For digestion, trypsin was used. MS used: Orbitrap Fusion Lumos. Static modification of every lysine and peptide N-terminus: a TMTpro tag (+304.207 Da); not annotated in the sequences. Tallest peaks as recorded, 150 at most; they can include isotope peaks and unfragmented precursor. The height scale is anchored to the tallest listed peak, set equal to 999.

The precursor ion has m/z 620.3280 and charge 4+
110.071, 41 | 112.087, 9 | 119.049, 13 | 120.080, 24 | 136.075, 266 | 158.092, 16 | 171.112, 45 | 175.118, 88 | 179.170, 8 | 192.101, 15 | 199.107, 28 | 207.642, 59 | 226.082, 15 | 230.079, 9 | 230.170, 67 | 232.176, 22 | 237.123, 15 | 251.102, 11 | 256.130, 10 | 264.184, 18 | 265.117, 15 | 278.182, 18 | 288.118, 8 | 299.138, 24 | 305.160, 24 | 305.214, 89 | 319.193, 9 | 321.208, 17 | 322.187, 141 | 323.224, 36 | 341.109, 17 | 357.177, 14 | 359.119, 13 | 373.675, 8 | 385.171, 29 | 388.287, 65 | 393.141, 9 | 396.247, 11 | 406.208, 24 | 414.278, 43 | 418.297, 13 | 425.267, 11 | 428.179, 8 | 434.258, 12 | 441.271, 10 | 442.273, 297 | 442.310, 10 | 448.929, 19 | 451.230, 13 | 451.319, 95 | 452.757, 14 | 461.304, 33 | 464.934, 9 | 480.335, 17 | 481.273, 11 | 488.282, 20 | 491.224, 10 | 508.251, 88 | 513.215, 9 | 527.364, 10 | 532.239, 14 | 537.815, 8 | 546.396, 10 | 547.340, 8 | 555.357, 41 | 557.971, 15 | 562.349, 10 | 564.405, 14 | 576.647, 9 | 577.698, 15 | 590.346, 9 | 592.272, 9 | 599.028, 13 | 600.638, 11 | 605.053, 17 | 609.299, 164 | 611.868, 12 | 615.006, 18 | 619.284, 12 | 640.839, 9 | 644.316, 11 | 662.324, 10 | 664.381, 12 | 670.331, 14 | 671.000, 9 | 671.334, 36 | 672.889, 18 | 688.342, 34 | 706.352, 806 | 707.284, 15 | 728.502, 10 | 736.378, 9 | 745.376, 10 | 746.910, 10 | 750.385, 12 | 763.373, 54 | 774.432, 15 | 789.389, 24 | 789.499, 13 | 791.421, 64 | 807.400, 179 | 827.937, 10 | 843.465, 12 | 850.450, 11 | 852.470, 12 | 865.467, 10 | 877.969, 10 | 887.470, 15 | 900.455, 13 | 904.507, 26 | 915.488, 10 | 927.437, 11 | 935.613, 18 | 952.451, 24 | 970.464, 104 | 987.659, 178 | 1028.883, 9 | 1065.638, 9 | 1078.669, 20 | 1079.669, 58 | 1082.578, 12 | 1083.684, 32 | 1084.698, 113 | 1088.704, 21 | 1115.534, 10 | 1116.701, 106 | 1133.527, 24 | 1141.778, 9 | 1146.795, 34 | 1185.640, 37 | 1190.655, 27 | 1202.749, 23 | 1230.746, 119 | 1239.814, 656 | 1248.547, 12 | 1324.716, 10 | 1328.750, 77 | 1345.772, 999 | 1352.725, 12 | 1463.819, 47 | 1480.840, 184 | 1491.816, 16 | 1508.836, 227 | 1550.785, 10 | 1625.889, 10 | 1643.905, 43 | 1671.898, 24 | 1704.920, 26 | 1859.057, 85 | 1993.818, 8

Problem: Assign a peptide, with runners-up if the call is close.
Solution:
  HIKENDYYTPTGEFR, high

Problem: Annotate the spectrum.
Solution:
175.12  y1+
322.19  y2+
451.23  y3+
508.25  y4+
609.30  y5+
706.35  y6+
807.40  y7+
970.46  y8+
1133.53  y9+
1248.55  y10+
442.27  b1+
555.36  b2+
278.18  b2++
987.66  b3+
1116.70  b4+
1230.75  b5+
1345.77  b6+
1508.84  b7+
1671.90  b8+
557.97  b8+++
158.09  y1-NH3+
305.16  y2-NH3+
491.22  y4-NH3+
592.27  y5-NH3+
688.34  y6-H2O+
789.39  y7-H2O+
952.45  y8-H2O+
1328.75  b6-NH3+
664.38  b6-H2O++
1491.82  b7-NH3+
827.94  b8-NH3++
877.97  b9-H2O++
414.28  a1+
527.36  a2+
1088.70  a4+
1202.75  a5+
1480.84  a7+
1643.91  a8+
171.11  int(TP-CO)
199.11  int(TP)
230.08  int(ND)
237.12  int(YT-CO)
256.13  int(PTG)
265.12  int(YT)
288.12  int(TGE)
341.11  int(END-H2O)
357.18  int(TPTG)
359.12  int(END)
385.17  int(PTGE)
393.14  int(NDY)
428.18  int(YYT)
532.24  int(PTGEF)
546.40  int(IK)
562.35  int(KE)
791.42  int(KEND)
110.07  imm. H
112.09  imm. R-NH3
120.08  imm. F
136.08  imm. Y
305.21  tag ion

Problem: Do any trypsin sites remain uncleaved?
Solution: 1, on the C-terminal side of K3.

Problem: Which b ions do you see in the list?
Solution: b1, b2, b3, b4, b5, b6, b7 and b8.

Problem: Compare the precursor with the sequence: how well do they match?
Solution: The calculated m/z equals 620.3282; accordingly, the error equals -0.3 ppm.

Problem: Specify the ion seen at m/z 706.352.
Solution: m/z 706.352 is y6+: the last 6 residues (PTGEFR), charge 1+.